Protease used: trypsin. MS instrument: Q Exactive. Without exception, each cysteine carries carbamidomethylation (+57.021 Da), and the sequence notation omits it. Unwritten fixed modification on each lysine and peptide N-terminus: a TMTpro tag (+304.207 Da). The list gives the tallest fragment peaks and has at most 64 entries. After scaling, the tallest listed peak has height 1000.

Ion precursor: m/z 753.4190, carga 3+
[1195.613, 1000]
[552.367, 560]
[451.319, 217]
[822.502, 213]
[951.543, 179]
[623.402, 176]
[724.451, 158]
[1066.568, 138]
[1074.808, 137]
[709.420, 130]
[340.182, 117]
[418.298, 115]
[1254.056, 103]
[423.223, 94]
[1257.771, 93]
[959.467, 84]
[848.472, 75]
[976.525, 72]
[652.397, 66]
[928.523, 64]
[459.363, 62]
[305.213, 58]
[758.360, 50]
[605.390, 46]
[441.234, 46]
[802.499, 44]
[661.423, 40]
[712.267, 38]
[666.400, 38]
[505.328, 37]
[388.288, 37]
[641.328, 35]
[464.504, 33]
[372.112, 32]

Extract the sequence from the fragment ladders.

The precursor at m/z 753.4190, charge 3+, has a neutral mass of 2257.235 Da.

From the C-terminus, the y series, with water plus one proton (19.018) as its origin:
y1 451.319: +432.301 = K(+304.21)
y2 552.367: +101.048 = T
y3 623.402: +71.035 = A
y4 724.451: +101.049 = T
Last y ion to whole peptide (MH+): 1533.79 = a stretch that the mass alone does not identify

b series (read from the N-terminus; start 1.007, a proton):
b1 418.298: +417.291 = L/I with the terminal +304.21
b2 505.328: +87.030 = S
b3 652.397: +147.069 = F
b4 709.420: +57.023 = G
b5 822.502: +113.082 = L/I
b6 951.543: +129.041 = E
b7 1066.568: +115.025 = D
b8 1195.613: +129.045 = E

Across the two ladders, b 1195.613 to the complement of y 724.451: 339.19 = a stretch that the mass alone does not identify

That gives LSFGLEDE<339.19>TATK; these steps do not settle the rest. Each L may be isoleucine.

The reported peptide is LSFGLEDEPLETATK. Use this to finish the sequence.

The gap of 339.19 is PLE, calculated 339.179.
Calculated mass 2257.234 Da; observed 2257.235 Da.

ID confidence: secure, 99%
Peak annotations: whole tag (305.213), b1 (418.298), int(PLET) (441.234), y1 (451.319), b2 (505.328), y2 (552.367), y3-18 (605.390), y3 (623.402), b3 (652.397), b4 (709.420), y4 (724.451), b5 (822.502), b6 (951.543), b7 (1066.568), b8 (1195.613)